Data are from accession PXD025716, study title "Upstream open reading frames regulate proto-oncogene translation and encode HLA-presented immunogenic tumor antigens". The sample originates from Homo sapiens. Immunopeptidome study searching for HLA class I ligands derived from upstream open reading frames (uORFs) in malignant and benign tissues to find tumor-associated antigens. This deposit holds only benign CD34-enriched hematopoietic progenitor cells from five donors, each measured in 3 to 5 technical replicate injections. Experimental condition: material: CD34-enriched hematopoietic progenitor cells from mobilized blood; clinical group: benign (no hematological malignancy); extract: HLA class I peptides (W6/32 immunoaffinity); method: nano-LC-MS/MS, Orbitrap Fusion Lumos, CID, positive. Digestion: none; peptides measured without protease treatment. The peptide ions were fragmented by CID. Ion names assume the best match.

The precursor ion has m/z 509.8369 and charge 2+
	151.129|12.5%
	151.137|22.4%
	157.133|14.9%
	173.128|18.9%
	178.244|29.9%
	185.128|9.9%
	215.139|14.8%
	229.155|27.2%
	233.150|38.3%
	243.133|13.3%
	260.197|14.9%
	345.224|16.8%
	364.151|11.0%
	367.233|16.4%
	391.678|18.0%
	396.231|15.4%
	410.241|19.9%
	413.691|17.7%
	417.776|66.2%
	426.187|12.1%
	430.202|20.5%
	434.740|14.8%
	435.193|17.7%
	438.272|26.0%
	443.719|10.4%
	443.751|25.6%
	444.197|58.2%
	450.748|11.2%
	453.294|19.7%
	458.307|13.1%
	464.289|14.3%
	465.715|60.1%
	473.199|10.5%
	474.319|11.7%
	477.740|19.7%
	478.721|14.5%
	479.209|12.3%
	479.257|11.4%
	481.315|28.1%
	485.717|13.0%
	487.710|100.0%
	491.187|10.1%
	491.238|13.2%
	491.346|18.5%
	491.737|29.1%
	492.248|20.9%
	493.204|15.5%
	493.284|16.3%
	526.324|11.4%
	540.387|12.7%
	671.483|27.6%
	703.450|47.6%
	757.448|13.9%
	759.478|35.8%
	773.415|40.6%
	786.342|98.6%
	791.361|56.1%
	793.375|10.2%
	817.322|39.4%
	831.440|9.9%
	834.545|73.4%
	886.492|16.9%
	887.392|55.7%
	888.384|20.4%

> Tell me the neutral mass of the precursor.
Mass (neutral) 1017.659 Da, computed as (m/z − 1.00728) × 2.

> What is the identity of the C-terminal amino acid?
L/I, that is, leucine or isoleucine.

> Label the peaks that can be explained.
157.133 = a2, 185.128 = b2, 260.197 = y2, 417.776 = y7 2+, 474.319 = y8 2+, 671.483 = y6, 759.478 = b7, 834.545 = y7

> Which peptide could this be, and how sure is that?
ALYGKLLKL 95%

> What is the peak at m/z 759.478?
The ion observed at m/z 759.478 is b7. It represents the first 7 residues (ALYGKLL), charge 1+.

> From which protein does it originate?
Intermembrane lipid transfer protein VPS13B (VPS13B, Q7Z7G8), residues 766 to 774.